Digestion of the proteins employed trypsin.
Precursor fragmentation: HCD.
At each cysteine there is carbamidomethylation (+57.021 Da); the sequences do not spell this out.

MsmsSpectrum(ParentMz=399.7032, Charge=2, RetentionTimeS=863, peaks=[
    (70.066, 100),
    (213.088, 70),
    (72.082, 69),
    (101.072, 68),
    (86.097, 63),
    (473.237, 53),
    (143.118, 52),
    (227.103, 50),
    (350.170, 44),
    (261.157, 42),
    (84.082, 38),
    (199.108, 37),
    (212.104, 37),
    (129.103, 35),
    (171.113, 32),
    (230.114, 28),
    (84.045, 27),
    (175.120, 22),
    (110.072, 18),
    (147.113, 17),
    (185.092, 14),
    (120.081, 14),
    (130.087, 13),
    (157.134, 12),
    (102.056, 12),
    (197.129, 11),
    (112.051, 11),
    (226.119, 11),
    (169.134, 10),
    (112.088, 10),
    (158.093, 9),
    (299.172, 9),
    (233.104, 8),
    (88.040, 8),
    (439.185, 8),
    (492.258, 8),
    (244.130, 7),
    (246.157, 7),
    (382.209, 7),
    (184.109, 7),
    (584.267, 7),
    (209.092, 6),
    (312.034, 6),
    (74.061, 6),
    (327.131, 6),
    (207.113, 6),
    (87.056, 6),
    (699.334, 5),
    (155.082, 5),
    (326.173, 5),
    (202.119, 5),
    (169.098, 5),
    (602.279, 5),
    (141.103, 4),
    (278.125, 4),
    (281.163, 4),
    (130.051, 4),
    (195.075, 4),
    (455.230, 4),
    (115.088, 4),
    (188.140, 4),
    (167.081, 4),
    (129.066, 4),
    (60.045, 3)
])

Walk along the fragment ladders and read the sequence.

For precursor m/z 399.7032 and charge 2+: neutral mass 797.392 Da.

Reading the y ions from the C-terminus, with water plus a proton (19.018) as the start:
y1 147.113: +128.095 = K
y2 261.157: +114.044 = N
y4 473.237: +212.080 = possibly D + P
y5 602.279: +129.042 = E
y6 699.334: +97.055 = P
From the end of the y ladder to the whole peptide (MH+): 99.07 = V

Series: b; read from: N-terminus; start: a proton (1.007):
b2 197.129: +196.122 = possibly P + V
b3 326.173: +129.044 = E

Reading, N- to C-terminus: VPE(212.080 Da)NK (unresolved stretches are given as masses).

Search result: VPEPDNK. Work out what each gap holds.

212.080 = PD (calculated 212.080)
Its calculated mass is 797.392 Da, and the precursor gives 797.392.

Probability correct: 99%
Peaks accounted for: imm(P) at 70.066, imm(V) at 72.082, imm(E-H2O) at 84.045, imm(K-NH3) at 84.082, imm(N) at 87.056, imm(D) at 88.040, imm(E) at 102.056, y1-H2O at 129.103, y1-NH3 at 130.087, y1 at 147.113, a2 at 169.134, b2 at 197.129, y2-NH3 at 244.130, y2 at 261.157, b3 at 326.173, internal PDN at 327.131, y6++ at 350.170, internal PEPD at 439.185, y4-H2O at 455.230, y4 at 473.237, y5-H2O at 584.267, y5 at 602.279, y6 at 699.334